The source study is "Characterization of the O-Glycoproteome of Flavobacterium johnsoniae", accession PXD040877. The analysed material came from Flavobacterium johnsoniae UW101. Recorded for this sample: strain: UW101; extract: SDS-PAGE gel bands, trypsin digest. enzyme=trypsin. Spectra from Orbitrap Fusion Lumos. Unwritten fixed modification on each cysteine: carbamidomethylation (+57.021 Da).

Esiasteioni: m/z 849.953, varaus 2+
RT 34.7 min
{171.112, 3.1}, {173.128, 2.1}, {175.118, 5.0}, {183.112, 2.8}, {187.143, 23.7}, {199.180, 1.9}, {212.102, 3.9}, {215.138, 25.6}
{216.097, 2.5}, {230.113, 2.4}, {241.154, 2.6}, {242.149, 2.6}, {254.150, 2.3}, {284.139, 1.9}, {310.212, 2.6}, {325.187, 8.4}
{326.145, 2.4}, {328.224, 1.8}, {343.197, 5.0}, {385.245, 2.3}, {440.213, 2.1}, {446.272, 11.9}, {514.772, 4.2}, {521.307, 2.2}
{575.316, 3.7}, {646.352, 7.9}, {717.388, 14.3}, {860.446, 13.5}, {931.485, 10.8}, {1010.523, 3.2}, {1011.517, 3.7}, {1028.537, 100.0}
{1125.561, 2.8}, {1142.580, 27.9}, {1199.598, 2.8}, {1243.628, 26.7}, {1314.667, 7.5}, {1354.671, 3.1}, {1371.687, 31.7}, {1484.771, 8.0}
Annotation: 175.118 = y1, 446.272 = y4, 575.316 = y5, 646.352 = y6, 717.388 = y7, 860.446 = y8, 931.485 = y9, 1028.537 = y10, 514.772 = y10++, 1142.580 = y11, 1243.628 = y12, 1314.667 = y13, 1371.687 = y14, 1484.771 = y15, 215.138 = b2, 328.224 = b3, 385.245 = b4, 1010.523 = y10-H2O, 1011.517 = y10-NH3, 1125.561 = y11-NH3, 1354.671 = y14-NH3, 310.212 = b3-H2O, 187.143 = a2, 171.112 = internal-IG, 212.102 = internal-NP, 216.097 = internal-TN, 230.113 = internal-GAT, 242.149 = internal-IGA, 343.197 = internal-IGAT
Proposed peptides:
#1 TLIGATNPAE(me)AAEGTIR - strong
Formula: C72H123N21O26; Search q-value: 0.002; Organism: Flavobacterium johnsoniae